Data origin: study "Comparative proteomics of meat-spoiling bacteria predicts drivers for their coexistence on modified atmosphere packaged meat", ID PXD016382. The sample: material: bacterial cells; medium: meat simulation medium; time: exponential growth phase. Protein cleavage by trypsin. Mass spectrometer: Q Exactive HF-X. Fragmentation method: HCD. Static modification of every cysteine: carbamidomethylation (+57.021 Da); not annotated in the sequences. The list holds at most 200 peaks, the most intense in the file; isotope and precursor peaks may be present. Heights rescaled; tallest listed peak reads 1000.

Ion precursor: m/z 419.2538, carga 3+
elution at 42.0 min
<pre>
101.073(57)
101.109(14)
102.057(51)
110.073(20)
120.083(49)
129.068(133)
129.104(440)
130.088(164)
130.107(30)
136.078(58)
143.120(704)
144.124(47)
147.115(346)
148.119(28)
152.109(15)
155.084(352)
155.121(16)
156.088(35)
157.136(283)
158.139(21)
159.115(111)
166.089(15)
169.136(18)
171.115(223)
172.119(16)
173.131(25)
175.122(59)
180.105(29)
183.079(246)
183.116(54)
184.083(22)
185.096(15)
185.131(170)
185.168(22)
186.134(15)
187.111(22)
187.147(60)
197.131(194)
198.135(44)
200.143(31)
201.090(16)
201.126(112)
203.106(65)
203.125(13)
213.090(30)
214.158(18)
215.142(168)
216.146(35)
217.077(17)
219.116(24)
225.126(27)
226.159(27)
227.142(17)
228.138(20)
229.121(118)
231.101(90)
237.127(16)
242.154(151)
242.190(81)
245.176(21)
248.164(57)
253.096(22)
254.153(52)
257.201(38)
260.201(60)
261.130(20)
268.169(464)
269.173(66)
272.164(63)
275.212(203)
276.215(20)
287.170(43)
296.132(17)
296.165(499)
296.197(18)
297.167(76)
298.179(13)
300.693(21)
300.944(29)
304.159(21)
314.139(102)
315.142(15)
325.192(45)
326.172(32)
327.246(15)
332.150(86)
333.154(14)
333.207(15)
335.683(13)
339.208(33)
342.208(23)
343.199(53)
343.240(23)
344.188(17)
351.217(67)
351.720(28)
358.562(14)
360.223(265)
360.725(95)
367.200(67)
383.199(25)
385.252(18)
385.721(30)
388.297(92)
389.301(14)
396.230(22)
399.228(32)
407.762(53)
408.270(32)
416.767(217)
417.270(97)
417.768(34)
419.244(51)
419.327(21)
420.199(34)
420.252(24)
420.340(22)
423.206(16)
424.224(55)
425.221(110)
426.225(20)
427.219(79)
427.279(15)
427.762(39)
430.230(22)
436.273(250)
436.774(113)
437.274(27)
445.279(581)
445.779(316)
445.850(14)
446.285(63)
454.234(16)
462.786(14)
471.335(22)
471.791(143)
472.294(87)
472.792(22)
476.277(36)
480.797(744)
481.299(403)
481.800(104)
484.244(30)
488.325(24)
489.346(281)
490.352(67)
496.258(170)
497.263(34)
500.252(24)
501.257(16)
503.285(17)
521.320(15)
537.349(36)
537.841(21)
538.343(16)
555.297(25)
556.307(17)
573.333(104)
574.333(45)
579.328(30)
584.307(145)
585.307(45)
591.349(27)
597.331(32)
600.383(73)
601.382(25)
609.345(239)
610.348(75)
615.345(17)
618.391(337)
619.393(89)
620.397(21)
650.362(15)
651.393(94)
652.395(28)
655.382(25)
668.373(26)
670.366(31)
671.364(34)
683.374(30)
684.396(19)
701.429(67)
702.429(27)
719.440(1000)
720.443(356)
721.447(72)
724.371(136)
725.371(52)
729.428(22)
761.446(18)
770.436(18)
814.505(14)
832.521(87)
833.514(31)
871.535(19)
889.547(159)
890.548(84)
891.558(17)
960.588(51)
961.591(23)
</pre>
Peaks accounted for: y1 +K (147.115), y2 +K (275.212), y3 +L (388.297), y4 +T (489.346), y4 2+ (245.176), y5 +E (618.391), y6 +T (719.440), y6 2+ (360.223), y7 +L (832.521), y7 2+ (416.767), y8 +G (889.547), y8 2+ (445.279), y9 +A (960.588), y9 2+ (480.797), y10 3+ +I (358.562), b2 +(pyro)-EA (183.079), b3 +I (296.165), b4 +A (367.200), b5 +G (424.224), y1-H2O (129.104), y1-NH3 (130.088), y2-H2O (257.201), y4-H2O (471.335), y5-H2O (600.383), y5-H2O 2+ (300.693), y6-H2O (701.429), y6-H2O 2+ (351.217), y7-H2O 2+ (407.762), y8-H2O (871.535), y8-H2O 2+ (436.273), y9-H2O 2+ (471.791), a2 (155.084), a3 (268.169), a4 (339.208), a5 (396.230), int. AG-CO (101.073), int. AG (129.068), int. GL-CO (143.120), int. AI-CO (157.136), int. GL (171.115), int. AI (185.131), int. LT-CO (187.147), int. LT-H2O (197.131), int. TE-CO (203.106), int. TE-H2O (213.090), int. LT (215.142), int. TE (231.101), int. IAG (242.154), int. LK (242.190), int. GLT-H2O (254.153), int. GLT (272.164), int. TET-H2O (314.139), int. TET (332.150), int. TLK (343.240), int. LTE (344.188), immonium K (101.109), immonium E (102.057), y1-H2O isotope (130.107), int. GL-CO isotope (144.124), y1 isotope (148.119), a2 isotope (156.088), int. AI-CO isotope (158.139), int. GL isotope (172.119), b2 isotope (184.083), int. AI isotope (186.134), int. LT-H2O isotope (198.135), int. LT isotope (216.146), a3 isotope (269.173), y2 isotope (276.215), b3 isotope (297.167), int. TET-H2O isotope (315.142), int. TET isotope (333.154), y6-H2O 2+ isotope (351.720), y6 2+ isotope (360.725), y3 isotope (389.301), y7 2+ isotope (417.270), y7 2+ 2nd isotope (417.768), y8-H2O 2+ isotope (436.774), y8-H2O 2+ 2nd isotope (437.274), y8 2+ isotope (445.779), y8 2+ 2nd isotope (446.285), y9-H2O 2+ isotope (472.294), y9-H2O 2+ 2nd isotope (472.792), y9 2+ isotope (481.299), y9 2+ 2nd isotope (481.800), y4 isotope (490.352), y5-H2O isotope (601.382), y5 isotope (619.393), y5 2nd isotope (620.397), y6-H2O isotope (702.429), y6 isotope (720.443), y6 2nd isotope (721.447), y8 isotope (890.548), y8 2nd isotope (891.558), y9 isotope (961.591)
Sequence: (pyro)-EAIAGLTETLKK, medium